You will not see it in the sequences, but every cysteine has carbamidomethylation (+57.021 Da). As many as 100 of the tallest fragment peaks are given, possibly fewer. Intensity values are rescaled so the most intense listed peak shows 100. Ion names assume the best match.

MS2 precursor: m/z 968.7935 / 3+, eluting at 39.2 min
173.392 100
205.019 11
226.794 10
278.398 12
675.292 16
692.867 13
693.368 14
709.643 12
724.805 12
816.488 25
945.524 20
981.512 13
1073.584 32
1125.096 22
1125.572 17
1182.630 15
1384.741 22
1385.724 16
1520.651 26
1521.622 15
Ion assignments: y7 = 816.488 | y8 +E = 945.524 | y9 +Q = 1073.584 | y12 +PDV = 1384.741 | y12²⁺ = 692.867 | b5 = 675.292 | b12 = 1520.651 | y12²⁺ iso1 = 693.368
Putative peptide: FFN[Deamidated]HQPDLNYENPDVQEAMLQVVR, 0.45 / FFNHQ[Deamidated]PDLNYENPDVQEAMLQVVR, 0.10
Precursor neutral mass: 2903.359 Da

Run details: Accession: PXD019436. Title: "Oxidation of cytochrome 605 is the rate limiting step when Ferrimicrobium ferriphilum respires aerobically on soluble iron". Origin (species): Ferrimicrobium acidiphilum DSM 19497. Experimental condition: run type: fraction series; strain: DSM 19497; material: cells; fraction: basic reverse phase fraction 11. The proteins were cleaved with trypsin. How were the spectra acquired? On Orbitrap Fusion, using HCD.